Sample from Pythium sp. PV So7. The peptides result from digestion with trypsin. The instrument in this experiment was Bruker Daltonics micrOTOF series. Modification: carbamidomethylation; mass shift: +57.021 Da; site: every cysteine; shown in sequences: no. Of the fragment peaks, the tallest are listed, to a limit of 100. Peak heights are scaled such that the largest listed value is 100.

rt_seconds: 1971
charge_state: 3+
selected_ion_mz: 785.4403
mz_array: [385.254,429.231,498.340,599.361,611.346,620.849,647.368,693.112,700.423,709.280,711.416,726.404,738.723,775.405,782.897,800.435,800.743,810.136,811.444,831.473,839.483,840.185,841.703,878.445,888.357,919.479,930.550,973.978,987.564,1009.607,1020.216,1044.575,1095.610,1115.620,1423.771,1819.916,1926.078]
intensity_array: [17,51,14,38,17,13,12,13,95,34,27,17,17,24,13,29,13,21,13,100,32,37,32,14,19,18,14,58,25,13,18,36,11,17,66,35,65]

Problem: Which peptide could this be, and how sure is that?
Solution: LDVTPLSLGLETAGGVMTTLIPR - firm, 99%

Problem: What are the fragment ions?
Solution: {"y7": 831.473, "y6": 700.423, "y19": 1926.078, "b4": 429.231, "y10": 1044.575, "b8": 839.483, "y9": 987.564, "y3": 385.254, "b7": 726.404, "y11": 1115.620, "y8": 930.550, "y4": 498.340, "b10": 1009.607}

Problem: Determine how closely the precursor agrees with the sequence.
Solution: From the calculated m/z, 785.4382, an error of +2.7 ppm follows.

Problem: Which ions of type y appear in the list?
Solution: y3, y4, y6, y7, y8, y9, y10, y11 and y19.

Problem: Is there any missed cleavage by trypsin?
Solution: The peptide contains none.